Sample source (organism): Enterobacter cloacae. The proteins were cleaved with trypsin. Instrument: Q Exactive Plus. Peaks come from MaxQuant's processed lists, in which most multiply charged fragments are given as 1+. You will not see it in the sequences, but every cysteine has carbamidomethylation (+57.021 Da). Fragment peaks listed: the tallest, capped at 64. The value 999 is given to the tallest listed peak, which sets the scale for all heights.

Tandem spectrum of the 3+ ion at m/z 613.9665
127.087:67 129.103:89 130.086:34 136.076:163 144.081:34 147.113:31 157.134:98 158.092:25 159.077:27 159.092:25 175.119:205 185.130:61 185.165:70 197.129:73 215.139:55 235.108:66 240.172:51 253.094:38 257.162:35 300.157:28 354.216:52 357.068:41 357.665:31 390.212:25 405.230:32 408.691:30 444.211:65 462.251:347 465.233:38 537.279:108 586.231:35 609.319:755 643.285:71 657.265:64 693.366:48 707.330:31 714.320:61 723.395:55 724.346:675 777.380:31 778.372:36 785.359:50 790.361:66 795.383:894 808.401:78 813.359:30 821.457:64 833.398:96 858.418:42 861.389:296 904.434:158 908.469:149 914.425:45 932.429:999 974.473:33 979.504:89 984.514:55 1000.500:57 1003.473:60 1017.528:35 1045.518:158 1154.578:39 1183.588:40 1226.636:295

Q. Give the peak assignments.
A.
y1+ +R 175.119
y3+ +MV 405.230
y4+ +G 462.251
y5+ +F 609.319
y6+ +D 724.346
y7+ +A 795.383
y8+ +I 908.469
y9+ +A 979.504
b5+ 643.285
b6+ +F 790.361
b7+ +A 861.389
b8+ +A 932.429
b9+ +I 1045.518
b15++ 833.398
y1-NH3+ 158.092
y2-NH3+ 257.162
y7-H2O+ 777.380
b8-H2O+ 914.425
a8+ 904.434
a9+ 1017.528
int(AI-CO) 157.134
int(AI) 185.130
int(DH) 253.094
int(IAD) 300.157

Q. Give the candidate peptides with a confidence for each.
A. FKDHDFAAIADFGMVR
ID confidence: confident